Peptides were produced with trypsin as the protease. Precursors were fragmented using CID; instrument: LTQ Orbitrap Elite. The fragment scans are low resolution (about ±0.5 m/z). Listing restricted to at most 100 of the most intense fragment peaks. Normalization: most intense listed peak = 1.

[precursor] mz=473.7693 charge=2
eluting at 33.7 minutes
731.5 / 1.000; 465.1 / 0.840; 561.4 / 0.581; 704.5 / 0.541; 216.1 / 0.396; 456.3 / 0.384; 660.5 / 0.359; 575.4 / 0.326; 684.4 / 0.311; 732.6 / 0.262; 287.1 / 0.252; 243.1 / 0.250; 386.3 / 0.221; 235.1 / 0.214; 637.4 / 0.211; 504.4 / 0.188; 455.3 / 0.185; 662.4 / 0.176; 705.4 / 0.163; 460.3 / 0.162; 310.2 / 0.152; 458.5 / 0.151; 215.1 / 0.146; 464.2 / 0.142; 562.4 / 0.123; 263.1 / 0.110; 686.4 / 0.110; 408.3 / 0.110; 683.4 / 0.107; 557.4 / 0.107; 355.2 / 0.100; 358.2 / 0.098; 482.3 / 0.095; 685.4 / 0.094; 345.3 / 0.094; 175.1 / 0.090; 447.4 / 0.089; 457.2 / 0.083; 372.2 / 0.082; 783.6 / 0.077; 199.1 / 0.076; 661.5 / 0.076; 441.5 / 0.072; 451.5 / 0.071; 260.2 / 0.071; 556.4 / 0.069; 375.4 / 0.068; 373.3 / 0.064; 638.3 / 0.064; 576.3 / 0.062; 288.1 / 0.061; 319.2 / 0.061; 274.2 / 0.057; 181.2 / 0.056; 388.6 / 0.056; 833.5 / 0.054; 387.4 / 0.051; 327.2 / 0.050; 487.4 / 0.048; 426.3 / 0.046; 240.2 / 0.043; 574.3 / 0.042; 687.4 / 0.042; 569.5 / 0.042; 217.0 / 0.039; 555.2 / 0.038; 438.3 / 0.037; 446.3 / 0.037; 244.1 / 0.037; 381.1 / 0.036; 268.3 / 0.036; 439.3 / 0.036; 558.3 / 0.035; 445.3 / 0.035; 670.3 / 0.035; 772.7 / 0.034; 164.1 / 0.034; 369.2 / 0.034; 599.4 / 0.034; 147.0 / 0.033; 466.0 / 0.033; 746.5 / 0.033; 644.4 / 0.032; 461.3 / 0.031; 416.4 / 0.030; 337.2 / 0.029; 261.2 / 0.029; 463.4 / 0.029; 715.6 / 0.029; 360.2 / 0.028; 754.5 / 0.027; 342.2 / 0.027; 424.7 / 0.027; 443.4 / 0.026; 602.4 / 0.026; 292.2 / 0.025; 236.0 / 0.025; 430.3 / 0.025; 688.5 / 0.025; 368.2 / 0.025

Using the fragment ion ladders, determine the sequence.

The precursor, m/z 473.7693 with charge state 2+, has neutral mass 945.524 Da.

y fragments, read from the C-terminus, starting with one water and one proton (19.018):
y1 175.1: +156.1 = R
y2 274.2: +99.1 = V
y3 373.3: +99.1 = V
y4 460.3: +87.0 = S
y5 561.4: +101.1 = T
y6 660.5: +99.1 = V
y7 731.5: +71.0 = A
From the last y ion up to MH+: 215.0 = a gap consistent with K/Q + S, or N + T

With a proton (1.007) as the starting point, the b ladder from the N-terminus reads:
b2 216.1: +215.1 = a gap consistent with K/Q + S, or N + T
b3 287.1: +71.0 = A
b4 386.3: +99.2 = V
b5 487.4: +101.1 = T
b6 574.3: +86.9 = S
MH+ - H2O - last b ion: 354.2 = a stretch that the mass alone does not identify

Result: [215.1 Da]AVTSVVR, incomplete where a mass is shown.

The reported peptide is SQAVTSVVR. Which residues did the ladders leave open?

Gap 215.1 -> SQ (215.091)
Calculated mass 945.524 Da; observed 945.524 Da.

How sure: high
Annotation:
175.1 → y1
274.2 → y2
373.3 → y3
460.3 → y4
561.4 → y5
660.5 → y6
731.5 → y7
216.1 → b2
287.1 → b3
386.3 → b4
487.4 → b5
574.3 → b6
199.1 → b2-NH3
368.2 → b4-H2O
369.2 → b4-NH3
556.4 → b6-H2O
557.4 → b6-NH3
754.5 → b8-H2O
358.2 → a4
465.1 → parent-H2O^2
387.4 → b4 M+1
461.3 → y4 M+1
558.3 → b6-NH3 M+1
562.4 → y5 M+1
661.5 → y6 M+1
732.6 → y7 M+1